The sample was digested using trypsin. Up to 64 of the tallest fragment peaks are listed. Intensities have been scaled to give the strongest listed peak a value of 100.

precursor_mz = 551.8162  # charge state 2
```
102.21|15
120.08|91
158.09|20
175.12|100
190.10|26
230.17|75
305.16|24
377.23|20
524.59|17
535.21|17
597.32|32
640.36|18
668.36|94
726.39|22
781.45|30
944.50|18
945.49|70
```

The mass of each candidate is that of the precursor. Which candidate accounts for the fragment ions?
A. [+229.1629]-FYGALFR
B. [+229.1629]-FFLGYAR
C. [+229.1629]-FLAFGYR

A

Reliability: 99%
Peak identities: immonium F (120.08), y1-NH3 (158.09), y1 (175.12), whole tag (230.17), y2-NH3 (305.16), b1 (377.23), b3 (597.32), a4 (640.36), b4 (668.36), y6 (726.39), b5 (781.45)